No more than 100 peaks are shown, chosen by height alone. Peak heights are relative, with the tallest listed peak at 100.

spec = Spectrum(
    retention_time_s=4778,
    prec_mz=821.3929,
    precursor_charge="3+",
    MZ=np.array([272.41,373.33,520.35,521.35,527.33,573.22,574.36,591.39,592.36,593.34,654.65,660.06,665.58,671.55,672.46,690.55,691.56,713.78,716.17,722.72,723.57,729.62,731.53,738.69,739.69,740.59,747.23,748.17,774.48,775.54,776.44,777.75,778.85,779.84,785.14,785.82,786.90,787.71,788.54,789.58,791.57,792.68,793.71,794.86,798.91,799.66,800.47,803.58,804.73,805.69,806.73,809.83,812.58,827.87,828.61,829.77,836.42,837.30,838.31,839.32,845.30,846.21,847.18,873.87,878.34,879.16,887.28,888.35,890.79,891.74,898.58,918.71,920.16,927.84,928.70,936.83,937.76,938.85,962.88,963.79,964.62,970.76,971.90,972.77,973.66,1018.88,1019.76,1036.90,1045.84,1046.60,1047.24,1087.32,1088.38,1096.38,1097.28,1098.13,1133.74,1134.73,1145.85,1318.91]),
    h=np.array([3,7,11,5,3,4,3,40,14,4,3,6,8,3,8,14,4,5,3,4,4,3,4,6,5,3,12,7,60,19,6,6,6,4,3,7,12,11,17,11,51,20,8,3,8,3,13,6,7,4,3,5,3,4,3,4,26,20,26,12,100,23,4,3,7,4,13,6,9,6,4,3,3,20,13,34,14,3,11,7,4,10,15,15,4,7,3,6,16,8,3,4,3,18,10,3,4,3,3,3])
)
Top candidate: RQEC(cam)SIPVC(pam)GQDQVTVAM(ox)TPR [65%]
Measured neutral mass: 2461.157 Da
Matched peaks: 272.41 [y2+] | 373.33 [y3+] | 520.35 [y4+] | 521.35 [y4+ isotope] | 591.39 [y5+] | 592.36 [y5+ isotope] | 660.06 [y12++] | 665.58 [b11++] | 672.46 [y6-H2O+] | 690.55 [y6+] | 691.56 [y6+ isotope] | 747.23 [y13++] | 774.48 [b6+] | 775.54 [b6+ isotope] | 786.90 [b13++] | 791.57 [y7+] | 792.68 [y7+ isotope] | 845.30 [y15++] | 887.28 [b15++] | 890.79 [y8+] | 891.74 [y8+ isotope] | 927.84 [b16-H2O++] | 936.83 [b16++] | 970.76 [b8+] | 971.90 [b17++] | 1045.84 [b18++] | 1096.38 [b19++] | 1133.74 [y10+] | 1134.73 [y10+ isotope] | 1318.91 [y12+]

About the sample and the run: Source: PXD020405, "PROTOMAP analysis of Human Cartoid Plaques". The biological source of the sample is Homo sapiens. Sample conditions: material: carotid atherosclerotic plaque tissue; clinical group: carotid atherosclerosis; method: SDS-PAGE in-gel tryptic digest, label-free LC-MS/MS; fraction: gel band 7. Cleavage enzyme: trypsin. Method used for fragmentation: CID. The fragment scans are low resolution (about ±0.5 m/z).